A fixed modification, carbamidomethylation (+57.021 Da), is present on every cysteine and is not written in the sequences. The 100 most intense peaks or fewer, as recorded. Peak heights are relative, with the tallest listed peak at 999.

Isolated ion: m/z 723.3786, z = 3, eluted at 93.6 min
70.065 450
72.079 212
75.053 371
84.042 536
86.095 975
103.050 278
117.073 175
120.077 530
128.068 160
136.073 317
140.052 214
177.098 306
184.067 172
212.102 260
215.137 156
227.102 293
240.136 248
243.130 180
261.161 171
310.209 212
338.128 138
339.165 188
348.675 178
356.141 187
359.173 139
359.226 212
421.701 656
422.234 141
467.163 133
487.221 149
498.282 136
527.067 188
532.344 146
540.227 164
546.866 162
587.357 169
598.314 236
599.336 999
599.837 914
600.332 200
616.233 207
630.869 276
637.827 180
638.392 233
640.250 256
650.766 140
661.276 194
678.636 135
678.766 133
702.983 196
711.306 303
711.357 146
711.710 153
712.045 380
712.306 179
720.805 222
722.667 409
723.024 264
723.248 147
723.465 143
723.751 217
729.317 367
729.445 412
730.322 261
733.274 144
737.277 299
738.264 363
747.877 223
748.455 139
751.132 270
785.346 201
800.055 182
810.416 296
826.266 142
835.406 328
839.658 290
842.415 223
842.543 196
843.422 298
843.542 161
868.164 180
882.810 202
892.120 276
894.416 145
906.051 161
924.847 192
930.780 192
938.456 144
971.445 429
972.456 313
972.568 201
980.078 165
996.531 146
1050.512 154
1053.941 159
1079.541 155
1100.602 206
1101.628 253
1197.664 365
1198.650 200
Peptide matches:
#1 NPSADMLLEPEELNLELIK	high
Molecular formula: C95H158N22O33S
Backbone bonds with an ion: 7 of 18
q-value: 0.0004
Source protein: fructokinase (L484_003616, W9RP12)
Position in protein: 118-136
Order not shown by the fragments: N1-P2, S3-M6, E11-L13, N14-K19
Matched peaks:
729.445	y6
1100.602	y9
1197.664	y10
599.336	y10^2
212.102	b2
616.233	b6
729.317	b7
842.415	b8
971.445	b9
711.306	b7-H2O
356.141	internal EPE
70.065	immonium P
84.042	immonium E-H2O
86.095	immonium L/I
599.837	y10^2 M+1
730.322	b7 M+1
972.456	b9 M+1

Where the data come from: The sample was prepared from Morus alba. The sample: material: suspension culture cells; extract: total protein, phenol extraction, tryptic digest; time: 24 h. The peptides come from proteins digested with trypsin. Mass spectrometer: 6550 iFunnel Q-TOF LC/MS. Fragmentation method: CID.